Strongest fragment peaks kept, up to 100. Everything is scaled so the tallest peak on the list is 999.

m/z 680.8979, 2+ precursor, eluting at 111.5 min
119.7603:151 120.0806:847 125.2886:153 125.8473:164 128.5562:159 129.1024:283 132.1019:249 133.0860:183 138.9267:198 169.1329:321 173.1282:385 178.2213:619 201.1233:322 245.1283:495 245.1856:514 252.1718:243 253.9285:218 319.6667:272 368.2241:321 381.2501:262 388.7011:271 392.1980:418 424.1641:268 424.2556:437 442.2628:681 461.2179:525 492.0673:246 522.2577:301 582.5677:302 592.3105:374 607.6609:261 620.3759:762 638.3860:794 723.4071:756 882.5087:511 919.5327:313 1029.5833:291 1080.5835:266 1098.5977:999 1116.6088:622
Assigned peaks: 120.08 [imm. F] | 132.10 [y1] | 173.13 [SL-28 internal] | 201.12 [SL internal] | 245.13 [PF internal] | 245.19 [y2] | 368.22 [b7(2+)] | 381.25 [LAPV internal] | 392.20 [PFF internal] | 424.26 [b4-18] | 442.26 [b4] | 592.31 [PFFSL internal] | 620.38 [b6-18] | 638.39 [b6] | 723.41 [y6] | 882.51 [b8] | 919.53 [y8] | 1029.58 [b9] | 1098.60 [b10-18] | 1116.61 [b10]
Candidate peptides:
  EKLAPVPFFSLL 99%
Modified residues: none | Precursor mass error: +0.8 ppm | Intensity explained: 66% | Protein match: Adenine phosphoribosyltransferase (APRT, P07741) | Organism: Homo sapiens | Precursor neutral mass: 1359.781 Da | Specificity: one end was not made by the enzyme | Residues whose order the peaks leave open: E1-A4, P5-V6

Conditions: The sample under study is from Homo sapiens. The sample was digested using trypsin. Peptides were fragmented with HCD and the spectra were recorded on Orbitrap Fusion Lumos.